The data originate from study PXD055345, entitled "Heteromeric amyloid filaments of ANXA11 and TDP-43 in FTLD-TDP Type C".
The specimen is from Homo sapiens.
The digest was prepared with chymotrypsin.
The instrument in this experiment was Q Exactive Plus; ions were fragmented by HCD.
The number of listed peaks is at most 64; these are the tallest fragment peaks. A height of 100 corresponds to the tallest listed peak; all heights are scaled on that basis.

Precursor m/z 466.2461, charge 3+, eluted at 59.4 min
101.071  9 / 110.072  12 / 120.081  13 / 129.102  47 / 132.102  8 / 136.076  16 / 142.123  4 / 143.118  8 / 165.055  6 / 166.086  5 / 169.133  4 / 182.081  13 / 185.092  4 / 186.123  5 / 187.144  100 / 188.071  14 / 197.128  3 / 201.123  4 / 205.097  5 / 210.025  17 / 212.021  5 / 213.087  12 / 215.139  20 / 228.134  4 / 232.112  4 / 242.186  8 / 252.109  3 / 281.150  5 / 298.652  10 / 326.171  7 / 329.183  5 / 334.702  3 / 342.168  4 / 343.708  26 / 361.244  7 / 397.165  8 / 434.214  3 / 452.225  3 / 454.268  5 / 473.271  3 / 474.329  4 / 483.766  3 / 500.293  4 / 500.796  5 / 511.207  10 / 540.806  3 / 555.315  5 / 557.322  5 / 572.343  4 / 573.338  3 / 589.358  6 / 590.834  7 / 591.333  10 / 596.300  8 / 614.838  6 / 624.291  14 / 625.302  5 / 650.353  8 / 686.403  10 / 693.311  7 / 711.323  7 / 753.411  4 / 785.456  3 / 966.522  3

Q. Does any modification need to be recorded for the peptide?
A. Yes, the peptide is modified: carbamidomethylation on C1.

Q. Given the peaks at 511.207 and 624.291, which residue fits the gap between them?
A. The spacing of 113.084 matches leucine or isoleucine (L/I), whose residue mass is 113.084.

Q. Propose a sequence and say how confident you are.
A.
1. C[Carbamidomethyl]VHGGLSPDIKTL, 99%

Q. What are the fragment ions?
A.
y6++ 343.708
y2-H2O 215.139
b6 624.291
imm H 110.072
y6 686.403
b5 511.207
b3 397.165
y1 132.102
a6 596.300
int. PDI 326.171
y3 361.244
b7-H2O 693.311
b7 711.323
y5 589.358
int. PDIK 454.268
int. PDIKT 555.315
y4 474.329
a2 232.112
int. GGL 228.134
y6-H2O++ 334.702
int. HGG 252.109